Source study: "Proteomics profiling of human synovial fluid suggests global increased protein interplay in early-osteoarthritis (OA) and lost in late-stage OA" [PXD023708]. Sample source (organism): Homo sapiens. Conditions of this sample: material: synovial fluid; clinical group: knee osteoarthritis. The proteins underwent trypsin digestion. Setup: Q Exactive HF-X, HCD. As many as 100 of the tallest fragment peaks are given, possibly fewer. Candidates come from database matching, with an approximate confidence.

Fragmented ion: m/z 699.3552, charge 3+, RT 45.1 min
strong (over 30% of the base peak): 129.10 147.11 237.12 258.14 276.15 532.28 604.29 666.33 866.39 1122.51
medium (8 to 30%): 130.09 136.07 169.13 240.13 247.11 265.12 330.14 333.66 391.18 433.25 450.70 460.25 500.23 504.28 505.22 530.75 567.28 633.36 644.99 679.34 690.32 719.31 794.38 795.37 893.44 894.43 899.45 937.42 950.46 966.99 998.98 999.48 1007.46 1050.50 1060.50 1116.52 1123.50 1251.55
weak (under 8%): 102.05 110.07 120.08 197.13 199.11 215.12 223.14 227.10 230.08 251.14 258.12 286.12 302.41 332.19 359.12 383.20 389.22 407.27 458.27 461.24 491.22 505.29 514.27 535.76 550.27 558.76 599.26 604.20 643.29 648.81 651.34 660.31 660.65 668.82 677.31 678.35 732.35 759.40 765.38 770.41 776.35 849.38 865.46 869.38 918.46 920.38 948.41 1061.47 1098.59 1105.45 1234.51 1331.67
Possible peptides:
- VPEARPN[Deamidated]SM[Oxidation]VVEHPEFLK (prob. 0.90)
Modified residues: deamidation on N7 and oxidation on M9
Formula: C93H146N24O29S
Precursor mass error: +1.4 ppm
Backbone bonds with an ion: 9 of 17
Order taken from the database: E3-N7, S8-M9, P14-E15, F16-L17
Assigned peaks:
* 102.05 = E immonium
* 110.07 = H immonium
* 120.08 = F immonium
* 129.10 = y1-H2O
* 130.09 = y1-NH3
* 147.11 = y1
* 169.13 = a2
* 197.13 = b2
* 383.20 = b7^2+
* 407.27 = y3
* 491.22 = b9-H2O^2+
* 500.23 = b9^2+
* 633.36 = y5
* 666.33 = y11^2+
* 732.35 = b13^2+
* 765.38 = b7
* 770.41 = y6
* 899.45 = y7
* 950.46 = y16^2+
* 966.99 = y17-CH4SO^2+
* 998.98 = y17^2+
* 999.48 = y17^2+ 13C
* 1331.67 = y11